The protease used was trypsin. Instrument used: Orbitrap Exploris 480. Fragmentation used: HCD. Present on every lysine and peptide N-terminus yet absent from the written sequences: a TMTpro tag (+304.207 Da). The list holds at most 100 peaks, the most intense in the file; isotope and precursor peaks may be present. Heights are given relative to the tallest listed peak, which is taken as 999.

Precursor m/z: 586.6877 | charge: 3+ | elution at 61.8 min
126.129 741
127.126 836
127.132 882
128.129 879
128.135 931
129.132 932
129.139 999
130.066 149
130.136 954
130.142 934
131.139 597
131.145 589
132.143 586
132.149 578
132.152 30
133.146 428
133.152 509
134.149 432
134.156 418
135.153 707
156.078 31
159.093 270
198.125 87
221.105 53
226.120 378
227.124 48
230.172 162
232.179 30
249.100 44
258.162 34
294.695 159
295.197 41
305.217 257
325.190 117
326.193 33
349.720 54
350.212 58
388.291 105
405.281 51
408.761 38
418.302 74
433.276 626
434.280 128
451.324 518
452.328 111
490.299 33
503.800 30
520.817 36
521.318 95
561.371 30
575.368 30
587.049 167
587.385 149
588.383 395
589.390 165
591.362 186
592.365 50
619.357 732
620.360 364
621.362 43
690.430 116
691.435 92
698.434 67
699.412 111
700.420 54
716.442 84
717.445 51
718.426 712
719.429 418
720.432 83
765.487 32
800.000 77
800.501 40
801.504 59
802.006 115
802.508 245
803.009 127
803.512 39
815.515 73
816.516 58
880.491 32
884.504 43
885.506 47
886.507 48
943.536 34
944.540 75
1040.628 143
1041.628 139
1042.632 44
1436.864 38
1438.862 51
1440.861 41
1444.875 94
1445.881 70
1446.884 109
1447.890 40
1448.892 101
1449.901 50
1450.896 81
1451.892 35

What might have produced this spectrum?
1. QWVPQVQHK (very high, 99%)

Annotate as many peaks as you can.
126.129 = reporter ion | 127.126 = reporter ion | 127.132 = reporter ion | 128.129 = reporter ion | 128.135 = reporter ion | 129.132 = reporter ion | 129.139 = reporter ion | 130.136 = reporter ion | 130.142 = reporter ion | 131.139 = reporter ion | 131.145 = reporter ion | 132.143 = reporter ion | 132.149 = reporter ion | 132.152 = reporter ion | 133.146 = reporter ion | 133.152 = reporter ion | 134.149 = reporter ion | 134.156 = reporter ion | 135.153 = reporter ion | 159.093 = imm(W) | 198.125 = int. PQ-CO | 226.120 = int. PQ | 227.124 = int. PQ M+1 | 294.695 = y2++ | 295.197 = y2++ M+1 | 305.217 = whole tag | 325.190 = int. VPQ | 326.193 = int. VPQ M+1 | 350.212 = y3-NH3++ | 405.281 = a1 | 433.276 = b1 | 434.280 = b1 M+1 | 451.324 = y1 | 452.328 = y1 M+1 | 520.817 = y6++ | 588.383 = y2 | 589.390 = y2 M+1 | 591.362 = a2 | 592.365 = a2 M+1 | 619.357 = b2 | 620.360 = b2 M+1 | 621.362 = b2 M+2 | 690.430 = a3 | 691.435 = a3 M+1 | 698.434 = y3-H2O | 699.412 = y3-NH3 | 700.420 = y3-NH3 M+1 | 716.442 = y3 | 717.445 = y3 M+1 | 718.426 = b3 | 719.429 = b3 M+1 | 720.432 = b3 M+2 | 815.515 = y4 | 816.516 = y4 M+1 | 943.536 = b5 | 1040.628 = y6 | 1041.628 = y6 M+1 | 1042.632 = y6 M+2

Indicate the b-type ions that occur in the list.
b1, b2, b3 and b5.

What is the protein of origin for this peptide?
CAP-Gly domain-containing linker protein 3 (Clip3, B9EHT4), residues 87 to 95.

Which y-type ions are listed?
y1, y2, y3, y4 and y6.

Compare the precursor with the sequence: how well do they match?
m/z calculated: 586.6817. Resulting error: +10.2 ppm.